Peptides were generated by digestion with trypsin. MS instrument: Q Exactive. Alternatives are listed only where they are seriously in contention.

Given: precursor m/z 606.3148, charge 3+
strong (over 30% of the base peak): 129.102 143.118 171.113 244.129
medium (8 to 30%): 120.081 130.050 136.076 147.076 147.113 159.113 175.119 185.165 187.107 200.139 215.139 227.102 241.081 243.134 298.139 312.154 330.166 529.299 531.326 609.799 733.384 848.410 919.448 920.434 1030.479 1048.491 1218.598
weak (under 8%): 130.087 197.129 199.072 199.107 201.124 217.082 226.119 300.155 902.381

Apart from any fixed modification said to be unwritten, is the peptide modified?
Nope.

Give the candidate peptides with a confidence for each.
AVLESVGIEADSDRLDK
Confidence: very high, 99%
Alternatives: none

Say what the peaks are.
143.118 a2; 171.113 b2; 129.102 y1-H2O; 244.129 y2-H2O; 243.134 int. LE; 215.139 int. LE-CO; 1048.491 y9; 1218.598 y11; 919.448 y8; 159.113 int. SV-CO; 733.384 y6; 312.154 int. LES-H2O; 848.410 y7; 531.326 y4; 187.107 int. SV; 330.166 int. LES; 147.113 y1; 1030.479 y9-H2O; 609.799 y11^2+; 217.082 int. ES; 130.087 y1-NH3; 199.072 int. ES-H2O; 300.155 int. GIE

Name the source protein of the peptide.
Large ribosomal subunit protein P2 (ALTA5, P42037, Alternaria alternata), residues 25 to 41 (other genes whose proteins hold it: 1).

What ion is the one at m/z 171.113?
The m/z 171.113 peak is b2, meaning the first 2 residues (AV), charge 1+.

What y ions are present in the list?
y1, y4, y6, y7, y8, y9 and y11.